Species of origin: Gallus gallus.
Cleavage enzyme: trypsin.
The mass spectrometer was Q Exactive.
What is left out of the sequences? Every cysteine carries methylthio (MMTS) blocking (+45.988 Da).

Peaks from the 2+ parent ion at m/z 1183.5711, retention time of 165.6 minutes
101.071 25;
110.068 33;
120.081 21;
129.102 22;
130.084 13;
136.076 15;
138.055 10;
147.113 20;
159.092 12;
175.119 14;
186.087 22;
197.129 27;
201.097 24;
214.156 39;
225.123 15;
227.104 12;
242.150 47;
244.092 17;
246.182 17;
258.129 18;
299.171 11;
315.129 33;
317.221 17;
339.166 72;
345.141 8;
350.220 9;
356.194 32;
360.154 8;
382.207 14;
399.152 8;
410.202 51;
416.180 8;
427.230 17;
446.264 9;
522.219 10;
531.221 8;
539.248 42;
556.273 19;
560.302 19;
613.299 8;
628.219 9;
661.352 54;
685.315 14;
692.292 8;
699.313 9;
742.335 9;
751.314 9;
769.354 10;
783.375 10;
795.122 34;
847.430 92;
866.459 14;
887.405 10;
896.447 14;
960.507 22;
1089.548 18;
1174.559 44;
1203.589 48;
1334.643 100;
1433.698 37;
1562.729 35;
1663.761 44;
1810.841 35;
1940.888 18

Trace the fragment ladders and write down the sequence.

Converting the precursor at m/z 1183.5711 (2+) to neutral mass gives 2365.128 Da.

Series: y; read from: C-terminus; start: water plus a proton (19.018):
y1 147.113: +128.095 = K
y2 246.182: +99.069 = V
y3 317.221: +71.039 = A
y4 446.264: +129.043 = E
y5 560.302: +114.038 = N
y6 661.352: +101.050 = T
y7 847.430: +186.078 = W
y8 960.507: +113.077 = L/I
y9 1089.548: +129.041 = E
y10 1203.589: +114.041 = N
y11 1334.643: +131.054 = M
y12 1433.698: +99.055 = V
y13 1562.729: +129.031 = E
y15 1810.841: +248.112 = a gap that fits F + T (order open)
Subtracting the last y ion from MH+: 555.29 = an open gap

Reading the b ions from the N-terminus, with a proton (1.007) as the start:
b2 242.150: +241.143 = a gap that fits L/I + Q (order open)
b3 356.194: +114.044 = N
b4 427.230: +71.036 = A
b5 556.273: +129.043 = E

Combined: [gap 241.143]NAE[gap 248.112]EVMNELWTNEAVK. These steps give only the mass of each gap. L is written for L/I.

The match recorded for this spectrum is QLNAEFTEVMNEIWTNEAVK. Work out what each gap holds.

241.143: QL, 241.143 by calculation
248.112: FT, 248.116 by calculation
Calculated mass 2365.126 Da; observed 2365.128 Da.

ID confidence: confident, 99%
Peak identities: 147.113 -> y1; 246.182 -> y2; 317.221 -> y3; 446.264 -> y4; 560.302 -> y5; 661.352 -> y6; 847.430 -> y7; 960.507 -> y8; 1089.548 -> y9; 1203.589 -> y10; 1334.643 -> y11; 1433.698 -> y12; 1562.729 -> y13; 1810.841 -> y15; 242.150 -> b2; 356.194 -> b3; 427.230 -> b4; 556.273 -> b5; 129.102 -> y1-H2O; 130.084 -> y1-NH3; 225.123 -> b2-NH3; 339.166 -> b3-NH3; 410.202 -> b4-NH3; 539.248 -> b5-NH3; 101.071 -> a1; 214.156 -> a2; 1174.559 -> prec-H2O^2+; 186.087 -> int NA; 244.092 -> int NE; 299.171 -> int LNA; 315.129 -> int NAE; 345.141 -> int TNE; 416.180 -> int TNEA; 531.221 -> int WTNE; 120.081 -> immonium F; 159.092 -> immonium W